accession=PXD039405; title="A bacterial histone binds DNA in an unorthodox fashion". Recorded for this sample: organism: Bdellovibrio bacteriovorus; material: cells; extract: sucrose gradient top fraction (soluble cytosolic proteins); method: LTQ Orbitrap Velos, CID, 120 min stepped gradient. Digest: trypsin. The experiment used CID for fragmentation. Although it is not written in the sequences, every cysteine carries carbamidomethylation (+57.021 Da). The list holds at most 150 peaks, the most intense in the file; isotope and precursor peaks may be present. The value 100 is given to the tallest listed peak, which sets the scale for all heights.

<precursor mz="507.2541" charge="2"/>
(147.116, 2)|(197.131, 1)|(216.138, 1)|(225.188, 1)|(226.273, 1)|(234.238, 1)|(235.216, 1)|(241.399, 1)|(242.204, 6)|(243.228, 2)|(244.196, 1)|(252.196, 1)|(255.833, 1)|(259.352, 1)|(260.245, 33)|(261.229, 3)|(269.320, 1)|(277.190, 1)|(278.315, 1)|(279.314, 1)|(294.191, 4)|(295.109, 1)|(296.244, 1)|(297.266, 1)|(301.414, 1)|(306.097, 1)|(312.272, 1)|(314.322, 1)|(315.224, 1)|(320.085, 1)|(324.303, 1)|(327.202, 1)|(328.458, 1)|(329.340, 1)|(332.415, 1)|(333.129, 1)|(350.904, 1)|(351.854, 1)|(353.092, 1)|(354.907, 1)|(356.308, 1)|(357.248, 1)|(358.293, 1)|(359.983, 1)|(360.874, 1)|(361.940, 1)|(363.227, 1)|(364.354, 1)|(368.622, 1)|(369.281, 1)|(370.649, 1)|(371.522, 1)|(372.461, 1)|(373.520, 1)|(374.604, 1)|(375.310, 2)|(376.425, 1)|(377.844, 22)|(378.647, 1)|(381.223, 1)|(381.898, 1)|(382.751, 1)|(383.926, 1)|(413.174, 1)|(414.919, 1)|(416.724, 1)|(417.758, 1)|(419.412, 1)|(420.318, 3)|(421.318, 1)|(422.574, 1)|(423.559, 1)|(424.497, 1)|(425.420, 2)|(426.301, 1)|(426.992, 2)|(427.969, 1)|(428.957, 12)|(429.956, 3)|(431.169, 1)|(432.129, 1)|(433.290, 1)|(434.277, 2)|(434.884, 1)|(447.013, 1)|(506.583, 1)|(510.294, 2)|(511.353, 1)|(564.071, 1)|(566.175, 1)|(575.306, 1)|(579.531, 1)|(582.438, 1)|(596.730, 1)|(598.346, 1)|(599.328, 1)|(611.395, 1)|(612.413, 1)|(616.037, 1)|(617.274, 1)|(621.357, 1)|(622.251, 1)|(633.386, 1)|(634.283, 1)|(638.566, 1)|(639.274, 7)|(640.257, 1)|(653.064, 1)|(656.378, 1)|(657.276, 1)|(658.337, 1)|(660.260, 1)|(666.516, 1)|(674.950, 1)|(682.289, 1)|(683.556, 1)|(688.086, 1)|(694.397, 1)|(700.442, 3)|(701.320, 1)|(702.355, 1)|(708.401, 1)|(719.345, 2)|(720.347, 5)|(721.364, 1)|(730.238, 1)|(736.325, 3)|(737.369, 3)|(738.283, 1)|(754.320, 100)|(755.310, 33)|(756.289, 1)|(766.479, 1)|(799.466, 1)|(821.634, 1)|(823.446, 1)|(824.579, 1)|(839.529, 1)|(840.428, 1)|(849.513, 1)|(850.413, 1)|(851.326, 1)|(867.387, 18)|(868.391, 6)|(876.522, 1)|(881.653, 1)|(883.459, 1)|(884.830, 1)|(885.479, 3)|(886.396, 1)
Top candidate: HRSEEDLK
Match probability: 98%
Mods: none | Chemical formula: C41H68N14O16 | Calculated mass: 1012.4938 Da | Precursor mass error: -0.1 ppm | Explained intensity: 41% | Protein: Polyketide cyclase (B9G79_01235, A0A1Z3N480) | Position in protein: 128-135 | Protein's organism: Bdellovibrio bacteriovorus | Measured neutral mass: 1012.494 Da | Order not shown by the fragments: H1-R2, S3-E5
Peak labels: 147.116 (y1); 622.251 (b5-NH3); 639.274 (b5); 702.355 (y6-H2O); 720.347 (y6); 736.325 (b6-H2O); 754.320 (b6); 867.387 (b7); 868.391 (b7 iso1)